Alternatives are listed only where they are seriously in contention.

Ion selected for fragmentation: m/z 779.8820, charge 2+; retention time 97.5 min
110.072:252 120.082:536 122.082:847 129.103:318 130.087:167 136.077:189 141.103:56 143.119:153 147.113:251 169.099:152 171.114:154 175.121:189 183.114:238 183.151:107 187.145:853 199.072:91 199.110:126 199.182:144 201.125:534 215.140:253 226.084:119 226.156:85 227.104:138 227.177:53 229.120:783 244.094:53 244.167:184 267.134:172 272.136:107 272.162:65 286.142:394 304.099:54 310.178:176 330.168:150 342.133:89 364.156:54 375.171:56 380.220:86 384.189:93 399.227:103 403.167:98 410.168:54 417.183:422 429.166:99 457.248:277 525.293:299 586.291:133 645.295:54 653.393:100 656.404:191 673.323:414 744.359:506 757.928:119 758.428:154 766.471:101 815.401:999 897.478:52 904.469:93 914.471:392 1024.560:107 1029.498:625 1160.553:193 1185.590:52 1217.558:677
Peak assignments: y1 +K (147.113), y2 +Y (310.178), y3 +F (457.248), y4 +E (586.291), y5 +S (673.323), y8 +VAA (914.471), y9 +D (1029.498), y11 +GM (1217.558), b2 +ID (229.120), b4 +IG (399.227), b6 +MD (645.295), b7 +V (744.359), b8 +A (815.401), y1-18 (129.103), y1-17 (130.087), a2 (201.125), internal-IG-28 (143.119), internal-IG (171.114), internal-DIG (286.142), internal-GMD (304.099), internal-GMDV (403.167), internal-DIGM (417.183), imm(F) (120.082), imm(Y) (136.077)
Best candidate: IDIGMDVAASEFYK [confident]
Elemental formula: C70H107N15O23S; Monoisotopic mass: 1557.7385 Da; Precursor error: +7.0 ppm; Backbone bonds with an ion: 12 of 13; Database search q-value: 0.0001; Protein: Enolase (A0A4D5RG18); Location: 240-253; Protein's organism: Ixodes scapularis; Measured neutral mass: 1557.749 Da; Stretches of unproven order: I1-D2

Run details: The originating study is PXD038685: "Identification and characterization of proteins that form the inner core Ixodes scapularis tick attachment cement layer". Organisms in this study: Ixodes scapularis and Oryctolagus cuniculus. Proteins were digested with trypsin. MS used: Q Exactive HF.